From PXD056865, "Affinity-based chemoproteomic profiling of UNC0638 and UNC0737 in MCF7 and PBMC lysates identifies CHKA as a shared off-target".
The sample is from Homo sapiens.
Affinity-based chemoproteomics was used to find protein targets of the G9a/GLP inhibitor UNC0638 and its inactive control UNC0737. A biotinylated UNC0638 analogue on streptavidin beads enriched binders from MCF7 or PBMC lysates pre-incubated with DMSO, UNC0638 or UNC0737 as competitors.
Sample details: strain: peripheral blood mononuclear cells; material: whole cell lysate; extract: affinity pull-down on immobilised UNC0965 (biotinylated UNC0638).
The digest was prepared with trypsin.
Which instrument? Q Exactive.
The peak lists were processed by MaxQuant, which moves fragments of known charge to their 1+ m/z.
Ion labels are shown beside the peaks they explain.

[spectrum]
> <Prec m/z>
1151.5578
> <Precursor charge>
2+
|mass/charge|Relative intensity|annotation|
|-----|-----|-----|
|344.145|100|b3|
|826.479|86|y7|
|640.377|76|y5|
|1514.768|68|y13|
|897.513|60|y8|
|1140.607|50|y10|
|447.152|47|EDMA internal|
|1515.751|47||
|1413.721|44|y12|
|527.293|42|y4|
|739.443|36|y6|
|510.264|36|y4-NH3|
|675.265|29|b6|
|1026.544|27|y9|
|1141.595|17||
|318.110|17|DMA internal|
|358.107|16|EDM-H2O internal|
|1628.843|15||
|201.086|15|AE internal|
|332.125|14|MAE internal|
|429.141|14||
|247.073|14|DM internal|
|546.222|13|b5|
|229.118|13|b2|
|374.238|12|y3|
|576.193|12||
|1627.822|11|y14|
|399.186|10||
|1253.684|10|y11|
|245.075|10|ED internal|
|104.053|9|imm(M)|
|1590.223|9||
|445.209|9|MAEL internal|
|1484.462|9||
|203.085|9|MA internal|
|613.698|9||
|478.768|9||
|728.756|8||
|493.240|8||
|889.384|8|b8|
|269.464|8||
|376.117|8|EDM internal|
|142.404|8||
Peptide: VEDMAELTC(cam)LNEASVLH(ox)NLK
How sure: probable, 90%
Other possibilities: n/a
Elemental formula: C96H160N26O35S2
Error: +1.3 ppm
Intensity explained: 83%
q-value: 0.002
Measured neutral mass: 2301.101 Da
Stretches of unproven order: V1-E2, M4-A5, N18-K20